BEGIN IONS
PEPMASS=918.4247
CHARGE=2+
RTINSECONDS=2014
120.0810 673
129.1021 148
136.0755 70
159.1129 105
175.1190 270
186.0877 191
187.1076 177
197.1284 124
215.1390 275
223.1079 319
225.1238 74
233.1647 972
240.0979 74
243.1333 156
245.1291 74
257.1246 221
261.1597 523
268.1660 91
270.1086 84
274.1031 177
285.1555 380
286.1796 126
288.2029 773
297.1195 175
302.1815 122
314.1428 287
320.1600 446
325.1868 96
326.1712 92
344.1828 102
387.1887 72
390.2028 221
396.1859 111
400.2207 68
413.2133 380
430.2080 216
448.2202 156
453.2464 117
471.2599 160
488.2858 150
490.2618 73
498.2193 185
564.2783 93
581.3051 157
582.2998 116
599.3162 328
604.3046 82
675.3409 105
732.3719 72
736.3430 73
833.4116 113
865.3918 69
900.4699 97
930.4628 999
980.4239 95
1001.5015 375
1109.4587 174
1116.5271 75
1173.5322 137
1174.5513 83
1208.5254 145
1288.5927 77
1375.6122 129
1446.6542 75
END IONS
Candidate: FLEASDGDAPGTANSDLR (very strong, 99%)
Theoretical neutral mass: 1834.8333 Da; Share of listed intensity explained: 49%; Backbone bonds with an ion: 12 of 17; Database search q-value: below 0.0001; Cleavage: one end was not made by the enzyme; Residues the ladder does not order: F1-L2, S5-G7, G11-T12, S15-D16
Fragment assignments: 175.1190: y1; 288.2029: y2; 490.2618: y4; 604.3046: y5; 675.3409: y6; 833.4116: y8; 930.4628: y9; 1001.5015: y10; 1116.5271: y11; 1375.6122: y14; 1446.6542: y15; 261.1597: b2; 390.2028: b3; 233.1647: a2; 186.0877: int. AN; 215.1390: int. LE-CO; 225.1238: int. LE-H2O; 243.1333: int. LE; 274.1031: int. ASD; 120.0810: Imm-F

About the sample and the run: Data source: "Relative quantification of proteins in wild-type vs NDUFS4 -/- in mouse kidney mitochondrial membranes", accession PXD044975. The sample material stems from Mus musculus. Sample conditions: material: kidney mitochondrial membranes; genotype: wild type; health: healthy; time: age 4-5 weeks. Digested with trypsin. Spectra from Q Exactive HF, fragmentation method HCD.